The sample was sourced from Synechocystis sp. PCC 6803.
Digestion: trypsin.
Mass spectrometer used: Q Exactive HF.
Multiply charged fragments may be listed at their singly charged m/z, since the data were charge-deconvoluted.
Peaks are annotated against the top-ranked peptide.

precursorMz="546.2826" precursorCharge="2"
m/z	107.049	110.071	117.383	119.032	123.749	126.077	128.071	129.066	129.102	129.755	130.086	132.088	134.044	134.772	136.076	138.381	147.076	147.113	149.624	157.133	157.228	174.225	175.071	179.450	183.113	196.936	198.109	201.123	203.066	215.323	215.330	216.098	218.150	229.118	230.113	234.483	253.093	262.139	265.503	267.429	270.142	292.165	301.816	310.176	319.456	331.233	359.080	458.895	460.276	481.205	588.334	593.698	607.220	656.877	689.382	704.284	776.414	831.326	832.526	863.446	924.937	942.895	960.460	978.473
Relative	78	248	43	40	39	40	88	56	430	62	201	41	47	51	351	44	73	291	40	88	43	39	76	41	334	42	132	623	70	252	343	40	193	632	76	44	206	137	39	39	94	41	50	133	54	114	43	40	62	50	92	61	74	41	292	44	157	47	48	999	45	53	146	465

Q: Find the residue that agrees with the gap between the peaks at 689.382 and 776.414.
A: That is a gap of 87.032, so it matches serine (S) (residue mass 87.032).

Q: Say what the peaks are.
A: 147.113: y1+ +K, 218.150: y2+ +A, 331.233: y3+ +I, 460.276: y4+ +E, 588.334: y5+ +Q, 689.382: y6+ +T, 776.414: y7+ +S, 863.446: y8+ +S, 978.473: y9+ +D, 229.118: b2+ +LD, 129.102: y1-H2O+, 130.086: y1-NH3+, 960.460: y9-H2O+, 201.123: a2+, 147.076: internal SS-CO, 175.071: internal SS, 203.066: internal DS, 230.113: internal TQ

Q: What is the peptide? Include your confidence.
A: LDSSTQEIAK
Match confidence: 0.99

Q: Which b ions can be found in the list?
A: b2.

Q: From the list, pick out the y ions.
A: y1, y2, y3, y4, y5, y6, y7, y8 and y9.